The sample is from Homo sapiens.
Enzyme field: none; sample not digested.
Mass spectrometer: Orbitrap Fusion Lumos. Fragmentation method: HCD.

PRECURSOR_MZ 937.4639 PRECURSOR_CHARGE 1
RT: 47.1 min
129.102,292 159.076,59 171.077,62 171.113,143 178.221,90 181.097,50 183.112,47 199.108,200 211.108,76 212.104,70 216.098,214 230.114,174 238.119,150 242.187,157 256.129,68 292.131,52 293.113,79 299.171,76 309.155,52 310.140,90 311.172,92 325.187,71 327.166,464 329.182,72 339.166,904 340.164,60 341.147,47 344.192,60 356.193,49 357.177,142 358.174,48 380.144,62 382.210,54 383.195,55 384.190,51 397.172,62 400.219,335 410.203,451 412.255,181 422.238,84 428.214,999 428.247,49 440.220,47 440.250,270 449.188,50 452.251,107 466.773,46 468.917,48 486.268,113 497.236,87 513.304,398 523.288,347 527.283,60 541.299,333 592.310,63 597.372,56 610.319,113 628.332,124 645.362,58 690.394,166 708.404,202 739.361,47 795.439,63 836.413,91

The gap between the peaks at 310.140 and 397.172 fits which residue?
The difference is 87.032, which corresponds to serine (S), residue mass 87.032.

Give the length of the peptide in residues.
Residues: 9.

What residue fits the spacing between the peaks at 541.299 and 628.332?
The step is 87.033; serine (S) has residue mass 87.032 and matches it.

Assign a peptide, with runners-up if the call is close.
1. TPTGAISQY [0.95]

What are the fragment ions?
internal TG = 159.08; a2 = 171.11; b2 = 199.11; internal TGA-H2O = 212.10; internal SQ = 216.10; internal TGA = 230.11; internal PTG-H2O = 238.12; internal PTG = 256.13; y2-H2O = 292.13; y2 = 310.14; internal PTGA = 327.17; a4 = 329.18; b4-H2O = 339.17; b4 = 357.18; y3 = 397.17; a5 = 400.22; b5-H2O = 410.20; b5 = 428.21; internal PTGAI = 440.25; a6 = 513.30; b6-H2O = 523.29; internal PTGAIS = 527.28; b6 = 541.30; b7-H2O = 610.32; b7 = 628.33; y7 = 739.36; y8 = 836.41

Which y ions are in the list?
y2, y3, y7 and y8.